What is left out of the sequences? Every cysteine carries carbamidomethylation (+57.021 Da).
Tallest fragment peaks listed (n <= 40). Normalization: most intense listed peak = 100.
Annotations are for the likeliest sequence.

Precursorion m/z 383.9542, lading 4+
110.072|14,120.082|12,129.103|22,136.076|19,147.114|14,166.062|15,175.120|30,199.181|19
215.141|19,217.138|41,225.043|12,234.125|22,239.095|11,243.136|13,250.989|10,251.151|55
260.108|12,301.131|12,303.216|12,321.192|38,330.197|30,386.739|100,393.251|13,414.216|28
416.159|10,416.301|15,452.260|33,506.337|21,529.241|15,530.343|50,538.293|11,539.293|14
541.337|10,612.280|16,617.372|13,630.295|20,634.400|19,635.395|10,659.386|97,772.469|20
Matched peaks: 386.739: y6^2+ | 659.386: y5 | 251.151: b2 | 530.343: y4 | 321.192: y5-H2O^2+ | 452.260: y7^2+ | 175.120: y1 | 330.197: y5^2+ | 414.216: b3 | 772.469: y6 | 630.295: b5 | 136.076: imm(Y) | 215.141: internal IE-CO | 612.280: b5-H2O | 529.241: b4 | 416.301: y3 | 110.072: imm(H) | 243.136: internal IE | 303.216: y2 | 301.131: internal HY | 416.159: internal HYD
Shortlist:
- IHYDTMIENLKR - 99%
Mods: none
Molecular formula: C67H109N19O20S
Intensity explained: 68%
Source protein: LIM/homeobox protein Lhx6 (LHX6, Q9UPM6)
Neutral mass: 1531.788 Da
Residues whose order the peaks leave open: I1-H2

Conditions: Source species: Homo sapiens. The proteins had been digested by trypsin. Fragmentation: HCD.